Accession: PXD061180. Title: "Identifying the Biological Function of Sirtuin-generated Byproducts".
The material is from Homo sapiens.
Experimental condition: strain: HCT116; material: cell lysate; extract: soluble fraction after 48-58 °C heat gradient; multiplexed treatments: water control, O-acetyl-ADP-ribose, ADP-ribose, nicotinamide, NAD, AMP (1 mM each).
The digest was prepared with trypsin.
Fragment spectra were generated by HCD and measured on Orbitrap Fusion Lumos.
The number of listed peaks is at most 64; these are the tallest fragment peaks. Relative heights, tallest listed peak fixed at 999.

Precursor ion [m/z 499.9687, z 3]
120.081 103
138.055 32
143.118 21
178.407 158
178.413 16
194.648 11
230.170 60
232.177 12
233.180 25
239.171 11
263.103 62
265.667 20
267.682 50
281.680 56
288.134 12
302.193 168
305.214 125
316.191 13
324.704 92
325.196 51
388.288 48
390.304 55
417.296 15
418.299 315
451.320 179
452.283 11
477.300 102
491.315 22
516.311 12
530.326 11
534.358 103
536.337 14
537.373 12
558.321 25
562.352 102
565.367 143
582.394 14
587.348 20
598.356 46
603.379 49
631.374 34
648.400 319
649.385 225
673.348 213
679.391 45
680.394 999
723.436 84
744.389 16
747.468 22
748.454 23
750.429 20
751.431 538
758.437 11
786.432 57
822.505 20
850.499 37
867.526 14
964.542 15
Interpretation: [+304.2071]-LFDAVNT[-18.0106]K[+304.2071] - 90%
PTMs: a TMTpro tag on the N-terminus, dehydration on T7 and a TMTpro tag on K8 | Formula: C57[13C]14H114N12[15N]4O18 | Calculated monoisotopic mass: 1496.8848 Da | Precursor mass error: -0.4 ppm | Intensity explained: 65% | Cleavages seen: 7 of 7 | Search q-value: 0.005 | Taxon: Homo sapiens | Measured neutral mass: 1496.884 Da | Order not shown by the fragments: none
Explained peaks: 120.081 (imm(F)) | 263.103 (internal FD) | 267.682 (y2(2+)) | 305.214 (tag ion) | 316.191 (y3-17(2+)) | 324.704 (y3(2+)) | 390.304 (a1) | 418.299 (b1) | 451.320 (y1) | 534.358 (y2) | 537.373 (a2) | 565.367 (b2) | 631.374 (y3-17) | 648.400 (y3) | 680.394 (b3) | 723.436 (a4) | 747.468 (y4) | 751.431 (b4) | 822.505 (a5) | 850.499 (b5) | 964.542 (b6)